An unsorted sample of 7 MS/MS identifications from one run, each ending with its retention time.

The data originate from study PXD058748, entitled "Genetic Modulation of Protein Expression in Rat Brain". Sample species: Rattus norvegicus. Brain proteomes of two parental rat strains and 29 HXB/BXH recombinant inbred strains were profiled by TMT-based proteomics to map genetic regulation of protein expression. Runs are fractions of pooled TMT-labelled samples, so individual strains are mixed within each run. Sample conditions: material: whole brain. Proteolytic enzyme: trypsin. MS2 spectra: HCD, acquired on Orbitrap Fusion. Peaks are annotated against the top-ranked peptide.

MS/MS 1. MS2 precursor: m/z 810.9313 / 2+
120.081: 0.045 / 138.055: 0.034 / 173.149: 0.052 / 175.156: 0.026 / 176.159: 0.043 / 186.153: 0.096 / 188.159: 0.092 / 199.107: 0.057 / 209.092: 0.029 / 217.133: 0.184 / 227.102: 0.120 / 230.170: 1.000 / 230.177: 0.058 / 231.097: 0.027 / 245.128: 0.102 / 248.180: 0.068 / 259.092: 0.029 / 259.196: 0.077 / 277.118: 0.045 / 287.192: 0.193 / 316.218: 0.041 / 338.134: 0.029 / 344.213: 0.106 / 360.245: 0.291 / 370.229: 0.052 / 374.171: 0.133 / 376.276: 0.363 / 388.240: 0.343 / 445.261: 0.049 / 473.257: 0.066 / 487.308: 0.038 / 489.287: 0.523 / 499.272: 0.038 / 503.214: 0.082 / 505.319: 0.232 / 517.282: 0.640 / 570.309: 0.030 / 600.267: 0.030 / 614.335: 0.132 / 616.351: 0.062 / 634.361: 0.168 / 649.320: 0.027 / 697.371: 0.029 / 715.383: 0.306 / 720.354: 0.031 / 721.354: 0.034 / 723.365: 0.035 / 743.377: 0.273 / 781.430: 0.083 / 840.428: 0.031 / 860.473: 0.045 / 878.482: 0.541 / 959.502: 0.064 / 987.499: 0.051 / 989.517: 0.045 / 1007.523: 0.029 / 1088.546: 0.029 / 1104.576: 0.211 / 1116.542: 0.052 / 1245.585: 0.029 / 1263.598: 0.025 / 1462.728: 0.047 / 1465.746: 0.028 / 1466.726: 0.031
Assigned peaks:
376.276: y1+ +K[TMT6plex]
505.319: y2+ +E
634.361: y3+ +E
781.430: y4+ +F
878.482: y5+ +P
1007.523: y6+ +E
1104.576: y7+ +P
287.192: b1+ +[TMT6plex]-G
388.240: b2+ +T
517.282: b3+ +E
614.335: b4+ +P
743.377: b5+ +E
840.428: b6+ +P
987.499: b7+ +F
1116.542: b8+ +E
1245.585: b9+ +E
487.308: y2-H2O+
616.351: y3-H2O+
860.473: y5-H2O+
989.517: y6-H2O+
370.229: b2-H2O+
499.272: b3-H2O+
259.196: a1+
360.245: a2+
489.287: a3+
715.383: a5+
959.502: a7+
1088.546: a8+
199.107: internal EP-CO
209.092: internal EP-H2O
217.133: internal PF-CO
227.102: internal EP
231.097: internal TE
245.128: internal PF
259.092: internal EE
277.118: internal FE
374.171: internal EPF
503.214: internal EPFE
600.267: internal PEPFE
120.081: Imm-F
230.170: intact tag
Matches:
* [TMT6plex]-GTEPEPFEEK[TMT6plex] | secure, 99%
Retention time: 27.4 min

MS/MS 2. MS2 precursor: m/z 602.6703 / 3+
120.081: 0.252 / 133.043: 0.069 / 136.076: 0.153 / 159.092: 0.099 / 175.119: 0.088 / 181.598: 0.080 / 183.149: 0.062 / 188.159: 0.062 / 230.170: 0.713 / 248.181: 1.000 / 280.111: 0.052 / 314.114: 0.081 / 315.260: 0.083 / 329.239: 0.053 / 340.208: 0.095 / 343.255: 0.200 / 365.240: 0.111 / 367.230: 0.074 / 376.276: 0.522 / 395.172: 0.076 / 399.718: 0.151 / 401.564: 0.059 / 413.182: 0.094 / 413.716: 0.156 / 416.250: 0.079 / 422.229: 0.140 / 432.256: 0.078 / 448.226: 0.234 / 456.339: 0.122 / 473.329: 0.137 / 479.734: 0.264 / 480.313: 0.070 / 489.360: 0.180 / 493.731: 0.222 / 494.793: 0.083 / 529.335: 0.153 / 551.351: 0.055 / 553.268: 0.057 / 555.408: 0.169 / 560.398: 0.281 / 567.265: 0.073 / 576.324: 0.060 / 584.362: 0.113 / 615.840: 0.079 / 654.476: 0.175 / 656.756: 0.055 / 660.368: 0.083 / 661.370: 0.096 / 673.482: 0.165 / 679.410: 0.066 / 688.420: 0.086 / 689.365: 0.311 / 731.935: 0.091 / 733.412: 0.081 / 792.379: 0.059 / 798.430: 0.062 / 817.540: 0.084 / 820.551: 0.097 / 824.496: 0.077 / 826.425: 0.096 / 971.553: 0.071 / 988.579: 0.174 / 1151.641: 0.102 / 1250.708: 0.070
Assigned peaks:
376.276: y1+ +K[TMT6plex]
489.360: y2+ +L
560.398: y3+ +A
673.482: y4+ +L
820.551: y5+ +F
416.250: b1+ +[TMT6plex]-W
529.335: b2+ +I
689.365: b3+ +C[Carbamidomethyl]
826.425: b4+ +H
413.716: b4++
493.731: b5++ +C[Carbamidomethyl]
567.265: b6++ +F
661.370: a3+
798.430: a4+
120.081: Imm-F
133.043: Imm-C(cam)
159.092: Imm-W
230.170: intact tag
Matches:
* [TMT6plex]-WIC[Carbamidomethyl]HC[Carbamidomethyl]FLALK[TMT6plex] | secure, 99%
Retention time: 46.8 min

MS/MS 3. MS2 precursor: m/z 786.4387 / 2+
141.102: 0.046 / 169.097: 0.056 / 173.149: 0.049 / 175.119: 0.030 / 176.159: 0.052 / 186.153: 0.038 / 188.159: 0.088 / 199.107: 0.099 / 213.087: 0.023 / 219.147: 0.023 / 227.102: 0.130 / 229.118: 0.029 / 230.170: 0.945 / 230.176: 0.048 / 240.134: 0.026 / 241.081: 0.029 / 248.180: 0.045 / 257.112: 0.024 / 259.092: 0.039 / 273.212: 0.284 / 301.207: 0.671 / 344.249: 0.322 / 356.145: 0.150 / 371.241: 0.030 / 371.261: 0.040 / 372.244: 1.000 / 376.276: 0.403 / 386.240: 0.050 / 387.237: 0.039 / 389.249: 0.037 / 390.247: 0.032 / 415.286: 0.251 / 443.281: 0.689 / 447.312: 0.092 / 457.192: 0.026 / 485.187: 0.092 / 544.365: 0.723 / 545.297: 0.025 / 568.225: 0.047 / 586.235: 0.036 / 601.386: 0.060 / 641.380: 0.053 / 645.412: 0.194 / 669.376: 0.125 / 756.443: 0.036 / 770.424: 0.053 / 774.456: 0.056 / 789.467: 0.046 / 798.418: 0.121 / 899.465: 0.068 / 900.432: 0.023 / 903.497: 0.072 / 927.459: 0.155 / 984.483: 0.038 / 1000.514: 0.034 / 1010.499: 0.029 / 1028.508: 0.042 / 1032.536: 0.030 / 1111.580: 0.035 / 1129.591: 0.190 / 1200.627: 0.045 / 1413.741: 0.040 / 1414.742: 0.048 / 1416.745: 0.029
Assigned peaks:
376.276: y1+ +K[TMT6plex]
447.312: y2+ +A
544.365: y3+ +P
645.412: y4+ +T
774.456: y5+ +E
903.497: y6+ +E
1032.536: y7+ +E
1129.591: y8+ +P
1200.627: y9+ +A
301.207: b1+ +[TMT6plex]-A
372.244: b2+ +A
443.281: b3+ +A
669.376: b5+ +PE
798.418: b6+ +E
927.459: b7+ +E
1028.508: b8+ +T
756.443: y5-H2O+
1111.580: y8-H2O+
1010.499: b8-H2O+
273.212: a1+
344.249: a2+
415.286: a3+
641.380: a5+
770.424: a6+
899.465: a7+
1000.514: a8+
141.102: internal AP-CO
169.097: internal AP
199.107: internal TP
227.102: internal PE
240.134: internal AAP
241.081: internal EE-H2O
259.092: internal EE
356.145: internal PEE
457.192: internal EETP
485.187: internal PEEE
586.235: internal PEEET
230.170: intact tag
Matches:
* [TMT6plex]-AAAPEEETPAK[TMT6plex] | secure, 99%
Retention time: 17.8 min

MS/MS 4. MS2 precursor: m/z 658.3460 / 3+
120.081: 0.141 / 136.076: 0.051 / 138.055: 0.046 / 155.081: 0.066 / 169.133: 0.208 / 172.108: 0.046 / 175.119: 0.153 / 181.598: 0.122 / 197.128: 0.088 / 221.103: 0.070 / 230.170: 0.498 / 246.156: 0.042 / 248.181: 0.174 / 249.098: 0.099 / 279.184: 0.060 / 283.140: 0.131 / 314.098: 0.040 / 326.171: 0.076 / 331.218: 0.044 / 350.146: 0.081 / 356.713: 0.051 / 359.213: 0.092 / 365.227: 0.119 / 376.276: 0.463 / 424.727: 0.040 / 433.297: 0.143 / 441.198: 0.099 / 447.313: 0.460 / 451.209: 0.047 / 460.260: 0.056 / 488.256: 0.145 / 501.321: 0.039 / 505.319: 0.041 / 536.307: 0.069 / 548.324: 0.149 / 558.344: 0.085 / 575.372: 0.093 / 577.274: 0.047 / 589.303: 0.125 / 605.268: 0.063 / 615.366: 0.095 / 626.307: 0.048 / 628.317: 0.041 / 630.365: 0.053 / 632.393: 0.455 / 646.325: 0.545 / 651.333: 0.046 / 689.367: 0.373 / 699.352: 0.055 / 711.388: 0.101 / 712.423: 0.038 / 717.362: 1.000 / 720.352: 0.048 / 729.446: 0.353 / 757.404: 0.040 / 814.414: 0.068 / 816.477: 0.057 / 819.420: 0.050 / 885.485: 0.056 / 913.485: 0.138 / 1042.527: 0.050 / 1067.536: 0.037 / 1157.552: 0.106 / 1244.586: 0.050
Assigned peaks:
376.276: y1+ +K[TMT6plex]
447.313: y2+ +A
575.372: y3+ +Q
632.393: y4+ +G
729.446: y5+ +P
365.227: y5++
816.477: y6+ +S
359.213: b1+ +[TMT6plex]-E
488.256: b2+ +E
589.303: b3+ +T
646.325: b4+ +G
717.362: b5+ +A
814.414: b6+ +P
913.485: b7+ +V
1042.527: b8+ +E
1157.552: b9+ +D
1244.586: b10+ +S
558.344: y3-NH3+
615.366: y4-NH3+
712.423: y5-NH3+
356.713: y5-NH3++
628.317: b4-H2O+
699.352: b5-H2O+
331.218: a1+
460.260: a2+
689.367: a5+
885.485: a7+
155.081: internal PG
169.133: internal PV-CO
197.128: internal PV
283.140: internal PGQ
326.171: internal PVE
441.198: internal PVED
230.170: intact tag
Matches:
* [TMT6plex]-EETGAPVEDSPGQAK[TMT6plex] | secure, 99%
Retention time: 20.1 min

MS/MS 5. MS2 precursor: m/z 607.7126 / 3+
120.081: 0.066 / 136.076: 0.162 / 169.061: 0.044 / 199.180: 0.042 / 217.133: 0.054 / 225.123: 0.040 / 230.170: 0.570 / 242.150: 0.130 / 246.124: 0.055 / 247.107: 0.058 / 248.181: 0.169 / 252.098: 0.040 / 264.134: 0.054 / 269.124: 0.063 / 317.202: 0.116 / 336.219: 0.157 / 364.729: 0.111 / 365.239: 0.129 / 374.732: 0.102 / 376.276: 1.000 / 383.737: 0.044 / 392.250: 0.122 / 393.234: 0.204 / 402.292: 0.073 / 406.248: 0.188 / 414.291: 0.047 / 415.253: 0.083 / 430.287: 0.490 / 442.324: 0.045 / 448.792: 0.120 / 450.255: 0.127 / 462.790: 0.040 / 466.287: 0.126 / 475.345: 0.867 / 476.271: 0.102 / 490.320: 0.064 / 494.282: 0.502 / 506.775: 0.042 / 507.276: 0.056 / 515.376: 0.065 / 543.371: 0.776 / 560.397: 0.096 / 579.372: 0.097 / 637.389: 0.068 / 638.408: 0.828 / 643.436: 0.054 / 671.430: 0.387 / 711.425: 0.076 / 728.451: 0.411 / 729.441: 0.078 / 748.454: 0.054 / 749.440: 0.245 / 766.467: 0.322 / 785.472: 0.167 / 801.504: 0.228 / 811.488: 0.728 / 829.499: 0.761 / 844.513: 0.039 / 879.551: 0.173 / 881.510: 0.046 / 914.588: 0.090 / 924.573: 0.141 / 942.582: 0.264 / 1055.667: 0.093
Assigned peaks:
376.276: y1+ +K[TMT6plex]
475.345: y2+ +V
638.408: y3+ +Y
766.467: y4+ +Q
383.737: y4++
879.551: y5+ +L
317.202: b1+ +[TMT6plex]-S
430.287: b2+ +L
543.371: b3+ +L
671.430: b4+ +Q
728.451: b5+ +G
829.499: b6+ +T
942.582: b7+ +I
1055.667: b8+ +L
748.454: y4-H2O+
749.440: y4-NH3+
711.425: b5-NH3+
811.488: b6-H2O+
924.573: b7-H2O+
402.292: a2+
515.376: a3+
643.436: a4+
801.504: a6+
914.588: a7+
242.150: internal LQ
136.076: Imm-Y
230.170: intact tag
Matches:
* [TMT6plex]-SLLQGTILQYVK[TMT6plex] | secure, 99%
Retention time: 57.6 min

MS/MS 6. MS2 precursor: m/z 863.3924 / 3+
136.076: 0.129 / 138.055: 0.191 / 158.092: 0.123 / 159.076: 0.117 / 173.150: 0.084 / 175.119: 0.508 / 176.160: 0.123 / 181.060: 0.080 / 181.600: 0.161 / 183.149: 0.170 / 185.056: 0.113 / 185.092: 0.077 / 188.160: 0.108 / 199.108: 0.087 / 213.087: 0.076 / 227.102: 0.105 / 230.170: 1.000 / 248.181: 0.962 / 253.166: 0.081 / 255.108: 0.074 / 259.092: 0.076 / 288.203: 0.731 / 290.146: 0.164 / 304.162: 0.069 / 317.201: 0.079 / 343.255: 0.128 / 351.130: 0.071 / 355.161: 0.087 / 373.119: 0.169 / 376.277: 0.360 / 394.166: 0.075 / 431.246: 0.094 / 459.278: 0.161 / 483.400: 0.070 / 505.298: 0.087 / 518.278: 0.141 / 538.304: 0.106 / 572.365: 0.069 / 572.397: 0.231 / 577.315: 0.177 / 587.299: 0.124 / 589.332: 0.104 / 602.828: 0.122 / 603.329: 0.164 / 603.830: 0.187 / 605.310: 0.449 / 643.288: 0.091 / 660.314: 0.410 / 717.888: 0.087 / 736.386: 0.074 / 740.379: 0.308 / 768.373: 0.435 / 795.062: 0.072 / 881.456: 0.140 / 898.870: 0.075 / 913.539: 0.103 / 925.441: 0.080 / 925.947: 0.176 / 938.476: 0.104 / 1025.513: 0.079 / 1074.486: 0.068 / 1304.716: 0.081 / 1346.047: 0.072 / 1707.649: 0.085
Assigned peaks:
175.119: y1+ +R
288.203: y2+ +I
660.314: y5+ +PC[Carbamidomethyl]D
1074.486: y9+
317.201: b1+ +[TMT6plex]-S
431.246: b2+ +N
518.278: b3+ +S
605.310: b4+ +S
768.373: b5+ +Y
881.456: b6+ +L
938.476: b7+ +G
1025.513: b8+ +S
158.092: y1-NH3+
643.288: y5-NH3+
587.299: b4-H2O+
577.315: a4+
740.379: a5+
373.119: internal PC[Carbamidomethyl]D
136.076: Imm-Y
230.170: intact tag
Matches:
* [TMT6plex]-SNSSYLGSDETGSGDELPC[Carbamidomethyl]DIR | secure, 99%
Retention time: 35.4 min

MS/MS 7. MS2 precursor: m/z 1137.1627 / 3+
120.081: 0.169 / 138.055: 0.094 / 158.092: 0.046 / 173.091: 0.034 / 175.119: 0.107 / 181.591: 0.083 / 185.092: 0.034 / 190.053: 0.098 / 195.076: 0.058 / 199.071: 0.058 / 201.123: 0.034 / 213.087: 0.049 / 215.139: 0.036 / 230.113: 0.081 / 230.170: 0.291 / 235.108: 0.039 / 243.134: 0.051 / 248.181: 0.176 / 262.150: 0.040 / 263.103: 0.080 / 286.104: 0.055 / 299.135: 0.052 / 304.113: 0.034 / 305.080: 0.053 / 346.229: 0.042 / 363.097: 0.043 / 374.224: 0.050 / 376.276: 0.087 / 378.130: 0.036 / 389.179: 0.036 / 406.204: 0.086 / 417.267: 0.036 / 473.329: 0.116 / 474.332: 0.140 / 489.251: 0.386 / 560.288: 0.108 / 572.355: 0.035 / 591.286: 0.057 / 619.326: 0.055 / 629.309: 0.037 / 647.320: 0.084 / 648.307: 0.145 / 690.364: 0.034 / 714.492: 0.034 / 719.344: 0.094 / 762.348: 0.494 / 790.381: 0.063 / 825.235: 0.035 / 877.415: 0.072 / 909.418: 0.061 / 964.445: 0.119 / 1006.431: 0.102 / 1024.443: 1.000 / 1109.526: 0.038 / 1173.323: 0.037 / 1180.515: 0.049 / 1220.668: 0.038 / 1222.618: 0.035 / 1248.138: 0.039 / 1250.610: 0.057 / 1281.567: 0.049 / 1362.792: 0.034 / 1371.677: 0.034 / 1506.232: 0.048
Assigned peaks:
175.119: y1+ +R
262.150: y2+ +S
406.204: y4+ +GS
591.286: y6+ +GQ
648.307: y7+ +G
719.344: y8+ +A
790.381: y9+ +A
877.415: y10+ +S
964.445: y11+ +S
1180.515: y13+ +SE
1281.567: y14+ +T
374.224: b2+ +[TMT6plex]-GS
489.251: b3+ +D
560.288: b4+ +A
647.320: b5+ +S
762.348: b6+ +D
909.418: b7+ +F
1024.443: b8+ +D
1250.610: b10+ +LL
158.092: y1-NH3+
389.179: y4-NH3+
629.309: b5-H2O+
1006.431: b8-H2O+
346.229: a2+
619.326: a5+
1222.618: a10+
215.139: internal LE-CO
230.113: internal TQ
235.108: internal DF-CO
243.134: internal LE
263.103: internal DF
286.104: internal SDT-H2O
304.113: internal SDT
363.097: internal C[Carbamidomethyl]SD
378.130: internal DFD
120.081: Imm-F
230.170: intact tag
Matches:
* [TMT6plex]-GSDASDFDLLETQSAC[Carbamidomethyl]SDTSESSAAGGQGSSR | secure, 99%
Retention time: 39.3 min